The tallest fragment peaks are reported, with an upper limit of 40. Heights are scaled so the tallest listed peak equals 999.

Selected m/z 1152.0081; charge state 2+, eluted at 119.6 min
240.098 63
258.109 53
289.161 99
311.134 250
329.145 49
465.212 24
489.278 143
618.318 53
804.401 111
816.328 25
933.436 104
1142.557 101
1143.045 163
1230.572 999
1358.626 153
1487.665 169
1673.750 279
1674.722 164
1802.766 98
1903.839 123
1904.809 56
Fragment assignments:
  289.161 y2
  489.278 y4
  618.318 y5
  804.401 y6
  933.436 y7
  1230.572 y10
  1358.626 y11
  1487.665 y12
  1673.750 y14
  1802.766 y15
  1903.839 y16
  258.109 b2
  329.145 b3
  816.328 b8
  240.098 b2-H2O
  311.134 b3-H2O
Proposed peptide: EQAATEGEEQPAEEWETVNR, fairly high; else EQATAEGEEQPAEEWETVNR, very low
Mods: none
Mass error: +1.3 ppm
Bonds covered: 13 of 19
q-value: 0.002
Source protein: Chaperone protein HtpG (htpG, Q88FB9)
Location: 216-235
Organism: Pseudomonas putida
Measured neutral mass: 2302.002 Da
Order not fixed by the main ion series: E1-Q2, G7-E8, P11-E13, T17-V18, N19-R20

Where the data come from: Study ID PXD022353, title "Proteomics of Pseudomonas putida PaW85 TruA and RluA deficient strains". The sample was prepared from Pseudomonas putida KT2440. Sample details: strain: PaW85 (KT2440 isogenic); material: whole cells; genotype: truA deletion; medium: M9 glucose + casamino acids; time: mid-log phase. Digestion enzyme: trypsin. The mass spectrometer was LTQ Orbitrap XL.